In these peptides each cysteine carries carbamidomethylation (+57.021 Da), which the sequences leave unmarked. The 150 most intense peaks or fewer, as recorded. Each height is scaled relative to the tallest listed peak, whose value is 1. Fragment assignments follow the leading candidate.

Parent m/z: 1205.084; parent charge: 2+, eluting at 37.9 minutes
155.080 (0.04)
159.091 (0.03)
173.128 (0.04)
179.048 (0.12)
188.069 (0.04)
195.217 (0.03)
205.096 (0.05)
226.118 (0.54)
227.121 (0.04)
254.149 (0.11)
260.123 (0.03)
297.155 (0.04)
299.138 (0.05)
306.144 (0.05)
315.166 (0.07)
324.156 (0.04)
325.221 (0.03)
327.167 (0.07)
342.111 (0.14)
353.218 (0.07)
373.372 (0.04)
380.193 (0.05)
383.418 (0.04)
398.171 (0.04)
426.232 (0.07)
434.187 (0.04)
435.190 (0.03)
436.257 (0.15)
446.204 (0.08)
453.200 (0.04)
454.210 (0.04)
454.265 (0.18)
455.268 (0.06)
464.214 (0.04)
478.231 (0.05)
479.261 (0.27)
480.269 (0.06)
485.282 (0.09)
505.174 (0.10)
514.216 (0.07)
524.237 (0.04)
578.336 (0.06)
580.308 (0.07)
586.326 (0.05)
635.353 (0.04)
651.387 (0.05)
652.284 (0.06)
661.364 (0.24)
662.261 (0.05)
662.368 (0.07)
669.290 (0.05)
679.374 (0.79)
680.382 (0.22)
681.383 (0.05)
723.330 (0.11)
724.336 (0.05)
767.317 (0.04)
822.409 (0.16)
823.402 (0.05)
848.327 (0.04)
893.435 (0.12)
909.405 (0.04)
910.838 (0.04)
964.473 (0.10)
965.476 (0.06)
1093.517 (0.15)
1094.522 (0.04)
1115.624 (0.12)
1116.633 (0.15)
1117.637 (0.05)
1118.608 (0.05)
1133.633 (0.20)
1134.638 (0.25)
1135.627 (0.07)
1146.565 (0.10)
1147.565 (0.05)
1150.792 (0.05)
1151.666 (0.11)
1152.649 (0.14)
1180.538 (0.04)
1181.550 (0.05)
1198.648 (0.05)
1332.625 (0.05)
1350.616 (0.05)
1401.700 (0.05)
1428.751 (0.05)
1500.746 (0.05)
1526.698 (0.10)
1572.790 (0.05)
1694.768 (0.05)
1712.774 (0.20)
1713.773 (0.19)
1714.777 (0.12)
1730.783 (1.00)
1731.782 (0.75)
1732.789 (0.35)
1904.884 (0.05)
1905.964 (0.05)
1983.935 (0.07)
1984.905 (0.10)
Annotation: 1730.783 -> y18, 679.374 -> b7, 1731.782 -> y18 isotope, 1732.789 -> y18 2nd isotope, 479.261 -> internal PQPGV, 661.364 -> b7-H2O, 680.382 -> b7 isotope, 1712.774 -> y18-H2O, 1713.773 -> y18-H2O isotope, 1714.777 -> y18-H2O 2nd isotope, 254.149 -> internal PGV, 446.204 -> y4-H2O, 662.368 -> b7-H2O isotope, 580.308 -> b6, 327.167 -> internal TPQ, 1983.935 -> y21, 426.232 -> b4, 480.269 -> internal PQPGV isotope, 205.096 -> y1, 1401.700 -> b15, 1500.746 -> b16, 380.193 -> internal PQPG, 306.144 -> y2, 681.383 -> b7 2nd isotope, 453.200 -> internal PPEE, 767.317 -> y7, 909.405 -> y9, 464.214 -> y4, 524.237 -> internal PPEEA, 173.128 -> a2, 324.156 -> internal PPE, 260.123 -> internal TGT, 159.091 -> imm. W
Likeliest peptide: VTPQPGVPPEEAGAAVAAESSTGTW - 90%
Modifications: none; Cleavages seen: 9 of 24; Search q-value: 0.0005; Neutral mass: 2408.153 Da; Stretches of unproven order: V1-Q4, P5-G6, P8-A15, E19-S21, T22-G23

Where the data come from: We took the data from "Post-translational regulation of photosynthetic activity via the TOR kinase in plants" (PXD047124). The origin of the sample is Nicotiana benthamiana. The sample: material: leaf. Proteolytic enzyme: trypsin. Measured on Q Exactive (HCD).